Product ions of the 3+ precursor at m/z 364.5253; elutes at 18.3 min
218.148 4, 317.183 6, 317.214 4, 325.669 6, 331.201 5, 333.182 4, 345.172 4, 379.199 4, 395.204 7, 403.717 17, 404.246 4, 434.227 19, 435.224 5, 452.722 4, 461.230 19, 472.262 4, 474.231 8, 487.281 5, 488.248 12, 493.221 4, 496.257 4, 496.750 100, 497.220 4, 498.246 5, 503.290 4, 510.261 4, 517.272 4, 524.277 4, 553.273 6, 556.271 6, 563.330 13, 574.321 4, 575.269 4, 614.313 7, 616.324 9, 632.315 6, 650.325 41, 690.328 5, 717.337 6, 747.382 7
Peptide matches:
1) VADRPGGYTR (confident, 99%)
Modified residues: none | Monoisotopic mass: 1090.5520 Da | Error: +1.9 ppm | Matched intensity: 54% | Backbone bonds with an ion: 6 of 9 | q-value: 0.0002 | Protein match: Large ribosomal subunit protein bL17 (rplQ, A0AAX2QYJ0) | Location: 87-96
Peaks accounted for:
496.257: y4+
553.273: y5+ +G
650.325: y6+ +P
325.669: y6++
403.717: y7++ +R
461.230: y8++ +D
496.750: y9++ +A
632.315: y6-H2O+
395.204: y7-NH3++
452.722: y8-NH3++

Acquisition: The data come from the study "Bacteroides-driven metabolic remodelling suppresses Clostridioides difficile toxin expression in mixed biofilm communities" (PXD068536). This one is from Phocaeicola dorei CL02T00C15. Enzyme used for proteolysis: trypsin. Which instrument? timsTOF Pro.